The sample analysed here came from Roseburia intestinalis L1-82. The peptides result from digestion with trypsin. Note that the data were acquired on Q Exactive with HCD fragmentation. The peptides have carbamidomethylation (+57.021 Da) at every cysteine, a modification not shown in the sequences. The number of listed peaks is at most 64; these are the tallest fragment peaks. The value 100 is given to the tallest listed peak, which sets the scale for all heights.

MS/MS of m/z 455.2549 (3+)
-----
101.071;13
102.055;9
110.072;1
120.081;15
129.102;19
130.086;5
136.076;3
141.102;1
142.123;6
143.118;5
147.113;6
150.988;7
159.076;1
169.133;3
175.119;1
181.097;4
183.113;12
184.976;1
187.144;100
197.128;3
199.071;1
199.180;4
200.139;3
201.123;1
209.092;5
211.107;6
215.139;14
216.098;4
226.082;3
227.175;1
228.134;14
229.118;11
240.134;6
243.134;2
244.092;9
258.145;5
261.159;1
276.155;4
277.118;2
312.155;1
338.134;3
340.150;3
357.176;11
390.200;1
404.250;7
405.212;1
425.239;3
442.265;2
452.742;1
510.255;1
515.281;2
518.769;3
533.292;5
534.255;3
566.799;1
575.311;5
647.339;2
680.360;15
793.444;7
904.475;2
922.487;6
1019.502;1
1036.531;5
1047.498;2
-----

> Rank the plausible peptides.
TILNEIFEKEK
Est. probability: 99%

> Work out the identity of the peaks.
147.113 y1
276.155 y2
404.250 y3
533.292 y4
680.360 y5
793.444 y6
922.487 y7
1036.531 y8
518.769 y8 2+
575.311 y9 2+
215.139 b2
442.265 b4
129.102 y1-H2O
130.086 y1-NH3
258.145 y2-H2O
515.281 y4-H2O
904.475 y7-H2O
452.742 y7-H2O 2+
1019.502 y8-NH3
510.255 y8-NH3 2+
566.799 y9-NH3 2+
197.128 b2-H2O
425.239 b4-NH3
187.144 a2
199.180 internal IL-CO
200.139 internal LN-CO
216.098 internal NE-CO
226.082 internal NE-H2O
227.175 internal IL
228.134 internal LN
243.134 internal EI
244.092 internal NE
261.159 internal IF
277.118 internal FE
357.176 internal LNE
390.200 internal EIF
405.212 internal FEK
534.255 internal FEKE
102.055 imm E
120.081 imm F

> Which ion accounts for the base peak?
m/z 187.144 is assigned as a2, that is, the first 2 residues (TI), charge 1+, minus CO.

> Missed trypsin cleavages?
Cleavage did not occur after K9; the total is 1.